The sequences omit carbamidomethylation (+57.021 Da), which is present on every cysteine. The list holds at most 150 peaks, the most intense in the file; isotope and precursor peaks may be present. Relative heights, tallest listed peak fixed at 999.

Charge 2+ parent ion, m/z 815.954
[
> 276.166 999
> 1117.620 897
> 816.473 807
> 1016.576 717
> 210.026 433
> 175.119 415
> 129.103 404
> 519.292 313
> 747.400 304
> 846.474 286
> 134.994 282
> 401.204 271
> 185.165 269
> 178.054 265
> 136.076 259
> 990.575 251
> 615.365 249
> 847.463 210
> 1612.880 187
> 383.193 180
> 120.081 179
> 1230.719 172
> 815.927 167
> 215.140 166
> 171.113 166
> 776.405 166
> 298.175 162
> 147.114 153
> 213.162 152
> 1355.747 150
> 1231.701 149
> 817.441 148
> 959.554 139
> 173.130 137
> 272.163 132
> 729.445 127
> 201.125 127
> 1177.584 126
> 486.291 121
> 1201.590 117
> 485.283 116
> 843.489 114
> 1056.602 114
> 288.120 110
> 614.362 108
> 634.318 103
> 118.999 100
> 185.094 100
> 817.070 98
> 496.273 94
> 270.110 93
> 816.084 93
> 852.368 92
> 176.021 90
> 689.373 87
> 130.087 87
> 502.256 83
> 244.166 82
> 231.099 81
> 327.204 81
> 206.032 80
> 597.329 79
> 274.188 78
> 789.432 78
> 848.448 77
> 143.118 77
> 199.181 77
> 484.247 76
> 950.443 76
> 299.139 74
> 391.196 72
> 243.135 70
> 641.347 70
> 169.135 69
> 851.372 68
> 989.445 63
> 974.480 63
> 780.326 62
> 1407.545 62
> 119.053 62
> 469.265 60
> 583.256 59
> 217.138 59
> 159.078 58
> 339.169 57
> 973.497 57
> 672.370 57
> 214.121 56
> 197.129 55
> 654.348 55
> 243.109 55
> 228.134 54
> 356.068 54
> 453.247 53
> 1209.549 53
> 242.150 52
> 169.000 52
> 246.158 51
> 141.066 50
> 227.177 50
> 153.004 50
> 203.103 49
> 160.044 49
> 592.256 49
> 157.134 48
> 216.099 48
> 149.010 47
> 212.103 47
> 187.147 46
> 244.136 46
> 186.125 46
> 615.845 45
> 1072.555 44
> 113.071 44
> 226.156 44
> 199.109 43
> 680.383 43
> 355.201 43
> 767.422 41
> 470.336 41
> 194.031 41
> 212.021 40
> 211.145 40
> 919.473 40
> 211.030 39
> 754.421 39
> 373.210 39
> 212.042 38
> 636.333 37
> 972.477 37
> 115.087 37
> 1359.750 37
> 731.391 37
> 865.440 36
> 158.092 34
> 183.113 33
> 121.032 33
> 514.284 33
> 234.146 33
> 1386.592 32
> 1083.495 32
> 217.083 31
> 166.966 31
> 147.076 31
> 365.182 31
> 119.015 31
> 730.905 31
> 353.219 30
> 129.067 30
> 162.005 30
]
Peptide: IGTELTGLVIDKDTR
Confidence: 0.99
Competing matches: none in contention
Monoisotopic mass: 1629.8938 Da
Explained intensity: 43%
Bonds covered: 13 of 14
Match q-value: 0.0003
Marked peaks: internal GT-H2O at 141.07 | a2 at 143.12 | y1-NH3 at 158.09 | internal GT at 159.08 | b2 at 171.11 | y1 at 175.12 | internal LV-CO at 185.17 | internal LT-CO at 187.15 | internal LT-H2O at 197.13 | internal TE-CO at 203.10 | internal LV at 213.16 | internal LT at 215.14 | internal DT at 217.08 | internal TE at 231.10 | internal EL at 243.14 | a3 at 244.17 | internal GTE-H2O at 270.11 | b3 at 272.16 | y2 at 276.17 | internal GTE at 288.12 | a4 at 373.21 | b4-H2O at 383.19 | y3 at 391.20 | b4 at 401.20 | a5 at 486.29 | b5-H2O at 496.27 | y4-NH3 at 502.26 | b5 at 514.28 | y4 at 519.29 | b6-H2O at 597.33 | y5 at 634.32 | b7-H2O at 654.35 | b7 at 672.37 | y12²⁺ at 680.38 | y13²⁺ at 730.91 | y6 at 747.40 | b8-H2O at 767.42 | y7 at 846.47 | y8 at 959.55 | y9 at 1016.58 | y10 at 1117.62 | y11 at 1230.72 | b13 at 1355.75 | y12 at 1359.75

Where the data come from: Species in the dataset: Chlamydomonas reinhardtii and Saccharomyces cerevisiae. Yeast grown in full glucose medium, glass-bead lysis, GFP-Trap pull-down, on-bead trypsin digest, C18 stage tips; 30 cm C18 column, 90 min gradient, Q Exactive HF, data-dependent top15 HCD. Conditions of this sample: material: cell lysate; medium: full medium with 2% glucose; extract: GFP-Trap co-immunoprecipitation, on-bead tryptic digest. The proteins had been digested by trypsin. Instrument used: Q Exactive HF. These are deconvoluted peaks, so an ion of higher charge, the precursor included, can appear at its 1+ m/z.